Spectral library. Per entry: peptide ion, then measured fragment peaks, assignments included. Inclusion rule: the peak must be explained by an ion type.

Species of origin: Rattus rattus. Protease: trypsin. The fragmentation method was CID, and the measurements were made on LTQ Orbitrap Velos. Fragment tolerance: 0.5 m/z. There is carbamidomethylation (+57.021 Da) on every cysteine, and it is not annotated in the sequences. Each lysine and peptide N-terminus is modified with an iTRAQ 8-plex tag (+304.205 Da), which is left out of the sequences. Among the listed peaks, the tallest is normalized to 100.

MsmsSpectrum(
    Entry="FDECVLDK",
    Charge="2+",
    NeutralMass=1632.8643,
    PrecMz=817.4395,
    mz=np.array([1067.44,956.29,955.29,938.32,856.21,778.49,696.37,679.49,568.39,567.42,566.59,452.47,451.46]),
    intensity=np.array([41.5,14.9,24.0,18.3,14.9,10.1,21.2,38.3,21.4,98.3,27.1,41.9,100.0]),
    ion=["y6","b5 isotope","b5","y5","b4","y4","b3","y3","b2 isotope","b2","y2","y1 isotope","y1"]
)
P(correct): 99%